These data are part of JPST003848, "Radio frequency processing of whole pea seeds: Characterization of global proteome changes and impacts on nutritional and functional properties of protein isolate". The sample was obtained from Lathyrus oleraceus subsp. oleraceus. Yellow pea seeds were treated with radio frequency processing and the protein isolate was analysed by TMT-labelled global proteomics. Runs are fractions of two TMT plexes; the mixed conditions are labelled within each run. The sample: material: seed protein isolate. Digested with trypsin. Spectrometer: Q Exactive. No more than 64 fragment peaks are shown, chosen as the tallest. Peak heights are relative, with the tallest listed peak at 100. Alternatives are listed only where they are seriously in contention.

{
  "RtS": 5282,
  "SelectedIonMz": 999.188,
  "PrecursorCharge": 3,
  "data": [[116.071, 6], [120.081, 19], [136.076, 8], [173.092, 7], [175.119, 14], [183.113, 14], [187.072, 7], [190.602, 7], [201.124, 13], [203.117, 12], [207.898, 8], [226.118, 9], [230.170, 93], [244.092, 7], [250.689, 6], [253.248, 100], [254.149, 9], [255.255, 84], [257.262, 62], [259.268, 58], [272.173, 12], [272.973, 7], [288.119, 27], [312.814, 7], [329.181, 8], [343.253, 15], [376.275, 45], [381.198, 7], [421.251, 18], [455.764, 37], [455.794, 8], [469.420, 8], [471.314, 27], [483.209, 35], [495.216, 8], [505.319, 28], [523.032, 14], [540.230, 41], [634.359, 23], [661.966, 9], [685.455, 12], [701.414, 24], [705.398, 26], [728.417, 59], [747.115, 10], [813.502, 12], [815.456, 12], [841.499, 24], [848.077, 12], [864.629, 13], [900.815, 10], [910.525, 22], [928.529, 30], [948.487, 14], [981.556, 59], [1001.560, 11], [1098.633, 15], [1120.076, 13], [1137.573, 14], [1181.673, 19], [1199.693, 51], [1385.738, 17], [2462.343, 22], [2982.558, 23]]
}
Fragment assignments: y1 +K[+229.1629] (376.275), y2 +E (505.319), y3 +E (634.359), y4 +A (705.398), y6 +NE (948.487), b1 +[+229.1629]-I (343.253), b2 +Q (471.314), b4 +EQ (728.417), b5 +L (841.499), b6 +S (928.529), b8 +AV (1098.633), b9 +T (1199.693), b11 +AD (1385.738), b6-H2O (910.525), b7-H2O (981.556), b9-H2O (1181.673), a5 (813.502), internal TAD (288.119), internal QLS (329.181), intact tag (230.170)
Putative peptide: [+229.1629]-IQEQLSAVTADMVMLSTNEAEEK[+229.1629] 0.99
Modified residues: a TMT 6/10/11-plex tag on the N-terminus and a TMT 6/10/11-plex tag on K23; Chemical formula: C121[13C]8H217N29[15N]2O45S2; Calculated mass: 2994.5295 Da; Matched intensity: 42%; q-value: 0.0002; Protein's organism: Pisum sativum